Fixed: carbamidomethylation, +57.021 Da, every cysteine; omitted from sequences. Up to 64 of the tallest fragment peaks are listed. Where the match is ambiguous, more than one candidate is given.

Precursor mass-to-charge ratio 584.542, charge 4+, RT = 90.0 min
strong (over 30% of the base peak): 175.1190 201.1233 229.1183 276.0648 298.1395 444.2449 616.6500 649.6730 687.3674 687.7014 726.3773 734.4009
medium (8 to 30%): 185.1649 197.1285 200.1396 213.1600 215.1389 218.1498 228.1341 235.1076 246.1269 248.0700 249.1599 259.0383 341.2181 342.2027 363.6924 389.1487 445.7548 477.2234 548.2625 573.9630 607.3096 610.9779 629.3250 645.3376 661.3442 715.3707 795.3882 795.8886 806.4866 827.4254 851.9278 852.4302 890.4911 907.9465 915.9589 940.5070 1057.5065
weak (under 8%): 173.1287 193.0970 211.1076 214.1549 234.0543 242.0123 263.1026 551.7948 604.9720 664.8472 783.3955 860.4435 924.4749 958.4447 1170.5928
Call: DCIVQLCTSRPDRPMAFLR [fairly confident, 90%]
Chemical formula: C98H163N31O29S3; Calculated mass: 2334.1395 Da; Explained intensity: 53%; Order not shown by the fragments: D1-C2, L6-R10, P11-D12, P14-L18
Fragment matches: y1+ 175.1190; y6+ 734.4009; y7++ 445.7548; y9++ 551.7948; y14++ 860.4435; y14+++ 573.9630; y15++ 924.4749; y15+++ 616.6500; y16+++ 649.6730; y17+++ 687.3674; b2+ 276.0648; b3+ 389.1487; y11-NH3++ 664.8472; y12-NH3++ 715.3707; y13-NH3++ 795.3882; y14-NH3++ 851.9278; y15-NH3++ 915.9589; a2+ 248.0700; internal-IV-CO 185.1649; internal-VQ-CO 200.1396; internal-IV 213.1600; internal-VQ 228.1341; internal-IVQ 341.2181; y17+++ iso1 687.7014; y13-NH3++ iso1 795.8886; y14-NH3++ iso1 852.4302
Further peaks fit a co-eluting peptide: DILTPPDLER, charge 2, m/z 584.81; its peaks: b2+ 229.1183; b3+ 342.2027; y5+ 629.3250; y6+ 726.3773; y7+ 827.4254; y8+ 940.5070

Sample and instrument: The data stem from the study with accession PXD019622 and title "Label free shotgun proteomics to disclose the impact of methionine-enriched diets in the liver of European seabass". The sample was sourced from Dicentrarchus labrax. Conditions of this sample: material: liver; time: 85 days of feeding. The digest was prepared with trypsin. The data come from Q Exactive.